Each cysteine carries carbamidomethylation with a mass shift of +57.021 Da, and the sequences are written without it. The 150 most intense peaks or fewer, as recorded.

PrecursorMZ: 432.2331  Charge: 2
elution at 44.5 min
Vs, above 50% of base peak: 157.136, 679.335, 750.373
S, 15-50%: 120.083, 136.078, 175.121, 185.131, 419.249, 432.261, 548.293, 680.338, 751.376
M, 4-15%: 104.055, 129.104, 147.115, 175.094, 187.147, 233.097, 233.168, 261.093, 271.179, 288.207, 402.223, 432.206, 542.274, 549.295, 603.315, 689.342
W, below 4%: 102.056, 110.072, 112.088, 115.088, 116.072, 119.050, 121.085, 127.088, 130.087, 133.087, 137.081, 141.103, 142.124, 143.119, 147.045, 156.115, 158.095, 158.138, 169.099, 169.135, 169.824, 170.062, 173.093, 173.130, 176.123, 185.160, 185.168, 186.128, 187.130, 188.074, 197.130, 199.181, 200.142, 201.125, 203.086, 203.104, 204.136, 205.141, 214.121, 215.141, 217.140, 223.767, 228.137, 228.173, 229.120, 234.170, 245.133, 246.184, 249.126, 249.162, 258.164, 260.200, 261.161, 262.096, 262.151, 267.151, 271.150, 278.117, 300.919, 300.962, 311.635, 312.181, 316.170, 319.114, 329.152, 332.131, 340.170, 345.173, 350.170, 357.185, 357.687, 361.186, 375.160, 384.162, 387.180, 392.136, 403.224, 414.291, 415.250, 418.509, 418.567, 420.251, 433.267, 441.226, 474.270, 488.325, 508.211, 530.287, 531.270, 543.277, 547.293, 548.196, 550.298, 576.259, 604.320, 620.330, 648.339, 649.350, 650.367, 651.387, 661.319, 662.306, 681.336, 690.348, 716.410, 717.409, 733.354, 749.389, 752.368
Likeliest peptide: IAMEMLR
ID confidence: 99%
Alternative assignments: none
Elemental formula: C36H66N10O10S2
Calculated mass: 862.4405 Da
Bond coverage: 6 of 6
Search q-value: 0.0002
From protein: DNA gyrase subunit A (gyrA, A0AAW9K1X2)
Order taken from the database: none
Peak identities:
ion	m/z
E immonium	102.06
M immonium	104.06
R-NH3 immonium	112.09
a2	157.14
y1-NH3	158.10
a2 isotope	158.14
y1	175.12
y1 isotope	176.12
b2	185.13
internal AM	203.09
internal ML-CO	217.14
internal ME-CO	233.10
internal ML	245.13
internal ME	261.09
internal ME isotope	262.10
y2-NH3	271.18
y2	288.21
b3	316.17
internal AME	332.13
y5^2	340.17
internal MEM	392.14
y3-NH3	402.22
y3-NH3 isotope	403.22
y3	419.25
y3 isotope	420.25
y4-H2O	530.29
y4-NH3	531.27
y4	548.29
y4 isotope	549.30
y4 2nd isotope	550.30
b5	576.26
y5-H2O	661.32
y5-NH3	662.31
y5	679.34
y5 isotope	680.34
y5 2nd isotope	681.34
b6	689.34
b6 isotope	690.35
y6-NH3	733.35
y6	750.37
y6 isotope	751.38

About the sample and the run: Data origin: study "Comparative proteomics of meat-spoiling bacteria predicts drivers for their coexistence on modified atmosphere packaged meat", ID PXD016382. Conditions of this sample: material: bacterial cells; medium: meat simulation medium; time: exponential growth phase. Peptides were generated by digestion with trypsin. Acquisition: HCD on Q Exactive HF-X.